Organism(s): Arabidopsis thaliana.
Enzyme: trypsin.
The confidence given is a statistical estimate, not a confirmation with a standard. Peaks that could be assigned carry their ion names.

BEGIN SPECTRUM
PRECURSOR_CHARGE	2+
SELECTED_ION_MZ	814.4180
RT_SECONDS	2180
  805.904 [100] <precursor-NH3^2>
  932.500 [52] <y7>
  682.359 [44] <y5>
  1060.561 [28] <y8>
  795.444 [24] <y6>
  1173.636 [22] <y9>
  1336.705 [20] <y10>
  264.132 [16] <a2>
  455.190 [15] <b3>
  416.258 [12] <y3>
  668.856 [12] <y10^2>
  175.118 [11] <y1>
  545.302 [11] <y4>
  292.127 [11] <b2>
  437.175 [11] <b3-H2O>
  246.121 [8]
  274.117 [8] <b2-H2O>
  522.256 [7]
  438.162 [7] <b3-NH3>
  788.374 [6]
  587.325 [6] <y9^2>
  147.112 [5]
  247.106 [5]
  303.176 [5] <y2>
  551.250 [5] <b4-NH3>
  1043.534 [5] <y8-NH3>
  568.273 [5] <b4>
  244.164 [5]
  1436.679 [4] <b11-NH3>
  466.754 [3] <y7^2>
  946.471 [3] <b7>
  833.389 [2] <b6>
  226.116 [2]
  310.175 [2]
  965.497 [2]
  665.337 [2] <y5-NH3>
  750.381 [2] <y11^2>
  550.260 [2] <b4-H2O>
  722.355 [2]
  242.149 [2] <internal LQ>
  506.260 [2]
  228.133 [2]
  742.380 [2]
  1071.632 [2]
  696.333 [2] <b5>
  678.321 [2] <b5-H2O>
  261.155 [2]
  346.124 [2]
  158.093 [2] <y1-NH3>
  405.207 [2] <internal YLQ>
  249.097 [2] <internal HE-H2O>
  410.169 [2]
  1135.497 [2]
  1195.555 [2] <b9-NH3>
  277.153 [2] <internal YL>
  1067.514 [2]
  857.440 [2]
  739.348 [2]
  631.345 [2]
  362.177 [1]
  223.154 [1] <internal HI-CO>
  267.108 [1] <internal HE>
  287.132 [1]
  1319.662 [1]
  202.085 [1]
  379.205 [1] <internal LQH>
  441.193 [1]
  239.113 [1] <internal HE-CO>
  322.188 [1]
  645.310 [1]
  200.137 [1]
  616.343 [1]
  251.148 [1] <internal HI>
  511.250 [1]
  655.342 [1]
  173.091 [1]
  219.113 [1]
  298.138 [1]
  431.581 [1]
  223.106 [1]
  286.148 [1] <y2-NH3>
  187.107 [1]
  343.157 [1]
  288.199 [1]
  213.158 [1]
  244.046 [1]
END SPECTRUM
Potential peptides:
* QYYLQHIHELQR (0.99)
Mods: none
Share of listed intensity explained: 84%
Bonds covered: 11 of 11
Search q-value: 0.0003
Source protein: 26S proteasome regulatory subunit 8 homolog A (RPT6A, Q9C5U3)
Residues: 34-45
Species: Arabidopsis thaliana
Precursor neutral mass: 1626.821 Da
Residues the ladder does not order: none